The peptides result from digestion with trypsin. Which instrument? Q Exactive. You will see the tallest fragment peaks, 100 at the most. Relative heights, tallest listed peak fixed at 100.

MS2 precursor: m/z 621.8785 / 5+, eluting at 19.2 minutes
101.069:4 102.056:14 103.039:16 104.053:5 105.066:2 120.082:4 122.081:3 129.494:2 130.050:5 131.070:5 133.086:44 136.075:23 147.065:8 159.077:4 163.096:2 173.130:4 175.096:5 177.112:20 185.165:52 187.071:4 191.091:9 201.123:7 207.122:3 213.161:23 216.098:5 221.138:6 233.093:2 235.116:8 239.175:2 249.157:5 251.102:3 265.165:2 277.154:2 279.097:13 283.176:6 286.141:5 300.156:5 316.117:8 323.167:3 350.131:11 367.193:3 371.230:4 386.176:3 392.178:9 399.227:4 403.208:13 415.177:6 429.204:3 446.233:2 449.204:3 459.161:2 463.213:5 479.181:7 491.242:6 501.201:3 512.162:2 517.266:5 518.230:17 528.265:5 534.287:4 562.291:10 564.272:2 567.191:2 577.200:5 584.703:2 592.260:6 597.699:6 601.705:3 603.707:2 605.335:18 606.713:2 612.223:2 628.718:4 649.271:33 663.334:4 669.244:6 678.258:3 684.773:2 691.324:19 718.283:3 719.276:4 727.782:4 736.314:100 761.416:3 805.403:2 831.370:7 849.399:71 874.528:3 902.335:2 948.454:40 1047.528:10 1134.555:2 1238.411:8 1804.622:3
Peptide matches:
1) TLYEM[Oxidation]ELSQMQ[Deamidated]SHASDTSVVLSMDNNR isolated at M+2 | long shot, 25%
2) TLYEM[Oxidation]ELSQ[Deamidated]MQSHASDTSVVLSMDNNR isolated at M+2 | long shot, 25%
3) TLYEMELSQM[Oxidation]QSHASDTSVVLSMDNNR isolated at M+3 | long shot, 15%
4) TLYEM[Oxidation]ELSQMQSHASDTSVVLSMDNNR isolated at M+3 | long shot, 15%
Fragment matches (best match): imm E at 102.056 | imm M at 104.053 | imm Y at 136.075 | y4-NH3²⁺ at 251.102 | y3-NH3 at 386.176 | y3 at 403.208 | y4-NH3 at 501.201 | y4 at 518.230 | y5 at 649.271 | y6-H2O at 718.283 | y6-NH3 at 719.276 | y6 at 736.314 | y7-H2O at 831.370 | y7 at 849.399 | y8 at 948.454 | y9 at 1047.528 | y10 at 1134.555